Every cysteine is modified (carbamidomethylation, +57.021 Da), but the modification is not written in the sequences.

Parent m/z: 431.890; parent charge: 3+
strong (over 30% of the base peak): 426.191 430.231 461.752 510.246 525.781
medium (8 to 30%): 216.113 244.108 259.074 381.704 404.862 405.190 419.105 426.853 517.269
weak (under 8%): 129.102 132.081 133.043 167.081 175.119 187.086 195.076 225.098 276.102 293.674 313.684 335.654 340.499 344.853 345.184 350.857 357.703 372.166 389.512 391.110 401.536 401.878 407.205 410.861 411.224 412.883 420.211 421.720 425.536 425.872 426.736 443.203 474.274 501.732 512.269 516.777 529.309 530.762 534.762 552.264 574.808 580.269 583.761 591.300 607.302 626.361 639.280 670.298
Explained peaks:
175.119	y1 +R
293.674	y5(2+)
357.703	y6(2+) +Q
461.752	y8(2+) +AH
525.781	y9(2+) +Q
350.857	y9(3+)
412.883	y10(3+) +W
244.108	b2 +GW
372.166	b3 +Q
443.203	b4 +A
516.777	y9-H2O(2+)
517.269	y9-NH3(2+)
216.113	a2
Shortlist: {"GWQAHQRPGTR": "near certain, 99%"}
Mods: none
Calculated mass: 1292.6487 Da
Explained intensity: 31%
Residues whose order the peaks leave open: R7-T10

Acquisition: Conditions of this sample: run type: standard. The spectra were recorded with HCD fragmentation. Sample: chemically synthesised peptides.